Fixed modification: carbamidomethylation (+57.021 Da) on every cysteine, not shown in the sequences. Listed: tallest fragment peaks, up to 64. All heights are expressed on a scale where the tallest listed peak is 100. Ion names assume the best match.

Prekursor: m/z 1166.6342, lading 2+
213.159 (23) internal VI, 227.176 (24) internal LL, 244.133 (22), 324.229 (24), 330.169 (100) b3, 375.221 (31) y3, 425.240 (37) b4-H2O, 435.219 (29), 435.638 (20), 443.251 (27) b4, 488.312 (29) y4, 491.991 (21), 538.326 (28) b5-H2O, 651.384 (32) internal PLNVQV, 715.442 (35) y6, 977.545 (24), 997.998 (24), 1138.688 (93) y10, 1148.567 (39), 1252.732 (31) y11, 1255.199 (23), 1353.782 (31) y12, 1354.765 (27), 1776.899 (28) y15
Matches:
#1 TLDLLYEMTNPLNVQVIVEK (prob. 90%)
Modifications: none; Elemental formula: C105H174N24O33S; Theoretical neutral mass: 2331.2396 Da; Precursor error: +6.1 ppm; Explained intensity: 68%; Order not fixed by the main ion series: T1-D3, Y6-M8, P11-V14, Q15-V16, V18-K20

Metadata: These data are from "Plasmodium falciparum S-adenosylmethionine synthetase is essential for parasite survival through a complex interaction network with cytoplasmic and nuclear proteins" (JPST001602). The sample: organism: Plasmodium falciparum; strain: NF54; extract: streptavidin pull-down of biotinylated proteins; method: nanoLC-MS/MS Orbitrap Exploris 480 DDA positive mode. The sample was digested using trypsin. Precursor fragmentation: HCD.